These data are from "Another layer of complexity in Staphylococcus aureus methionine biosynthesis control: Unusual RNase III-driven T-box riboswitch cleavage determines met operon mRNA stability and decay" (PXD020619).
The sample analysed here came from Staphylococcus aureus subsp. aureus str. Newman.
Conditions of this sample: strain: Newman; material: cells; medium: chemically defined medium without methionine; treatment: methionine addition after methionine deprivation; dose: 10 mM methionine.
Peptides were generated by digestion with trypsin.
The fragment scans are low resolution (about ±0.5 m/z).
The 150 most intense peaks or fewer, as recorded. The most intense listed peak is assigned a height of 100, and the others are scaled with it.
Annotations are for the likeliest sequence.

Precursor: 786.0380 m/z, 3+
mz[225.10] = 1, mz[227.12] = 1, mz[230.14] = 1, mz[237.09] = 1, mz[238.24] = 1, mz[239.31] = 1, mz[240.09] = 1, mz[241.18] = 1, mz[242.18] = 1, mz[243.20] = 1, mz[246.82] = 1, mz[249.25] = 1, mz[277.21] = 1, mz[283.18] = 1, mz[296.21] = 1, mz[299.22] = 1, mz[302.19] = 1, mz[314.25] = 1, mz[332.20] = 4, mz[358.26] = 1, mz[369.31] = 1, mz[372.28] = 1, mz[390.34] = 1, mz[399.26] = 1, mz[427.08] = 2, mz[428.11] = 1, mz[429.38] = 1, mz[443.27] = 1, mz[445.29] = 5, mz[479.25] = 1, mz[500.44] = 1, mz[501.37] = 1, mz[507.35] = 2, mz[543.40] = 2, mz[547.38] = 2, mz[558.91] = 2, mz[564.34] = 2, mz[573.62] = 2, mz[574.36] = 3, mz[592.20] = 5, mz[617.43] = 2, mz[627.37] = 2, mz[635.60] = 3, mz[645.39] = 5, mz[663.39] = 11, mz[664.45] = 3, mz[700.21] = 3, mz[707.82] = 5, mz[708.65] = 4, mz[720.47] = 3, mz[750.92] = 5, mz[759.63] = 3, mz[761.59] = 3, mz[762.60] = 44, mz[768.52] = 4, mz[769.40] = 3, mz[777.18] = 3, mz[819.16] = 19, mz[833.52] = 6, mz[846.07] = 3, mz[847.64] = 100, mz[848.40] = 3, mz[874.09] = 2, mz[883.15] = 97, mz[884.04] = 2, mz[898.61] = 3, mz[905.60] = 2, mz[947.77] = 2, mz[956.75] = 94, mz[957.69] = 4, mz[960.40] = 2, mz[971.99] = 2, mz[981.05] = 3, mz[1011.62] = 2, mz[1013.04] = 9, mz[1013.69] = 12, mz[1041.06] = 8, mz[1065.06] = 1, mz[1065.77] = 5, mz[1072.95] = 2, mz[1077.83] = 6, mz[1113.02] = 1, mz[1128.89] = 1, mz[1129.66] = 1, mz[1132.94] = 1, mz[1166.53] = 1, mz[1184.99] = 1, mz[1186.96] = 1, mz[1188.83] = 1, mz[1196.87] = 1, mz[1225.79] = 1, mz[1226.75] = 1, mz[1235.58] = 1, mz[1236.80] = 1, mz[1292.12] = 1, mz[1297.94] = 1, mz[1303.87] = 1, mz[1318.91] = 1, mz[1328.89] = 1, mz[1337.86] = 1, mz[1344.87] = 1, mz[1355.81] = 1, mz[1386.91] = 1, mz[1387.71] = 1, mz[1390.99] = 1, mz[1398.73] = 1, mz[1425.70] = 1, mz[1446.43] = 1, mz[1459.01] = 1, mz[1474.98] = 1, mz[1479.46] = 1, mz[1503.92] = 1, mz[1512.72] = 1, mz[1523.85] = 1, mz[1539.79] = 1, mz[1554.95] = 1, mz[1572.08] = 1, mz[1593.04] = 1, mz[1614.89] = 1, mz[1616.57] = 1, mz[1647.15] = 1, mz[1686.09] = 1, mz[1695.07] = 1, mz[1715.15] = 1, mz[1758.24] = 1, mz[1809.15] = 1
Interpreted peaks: b3+ = 332.20; b4+ = 445.29; b5-H2O+ = 574.36; b5+ = 592.20; b6-H2O+ = 645.39; b6+ = 663.39; b6+ isotope = 664.45; b7+ = 720.47; y13++ = 762.60; y14++ = 819.16; b8+ = 833.52; y15++ = 847.64; y16-H2O++ = 874.09; y16++ = 883.15; y7+ = 898.61; y17++ = 956.75; y18++ = 1013.04; y19++ = 1077.83
Proposed peptide: SDELFAGLPAEQTVWMSHSDK[+8.0142], 0.90
PTMs: a heavy SILAC label on K21
Formula: C97[13C]6H154N24[15N]2O35S
Monoisotopic mass: 2355.0933 Da
Precursor error: -0.5 ppm
Explained intensity: 75%
Bond coverage: 8 of 20
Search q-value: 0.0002
From protein: GMP synthase [glutamine-hydrolyzing] (guaA, A6QE71)
Position in protein: 117-137
Organism: Staphylococcus aureus
Neutral mass: 2355.092 Da
Order taken from the database: S1-D2, P9-V14, W15-K21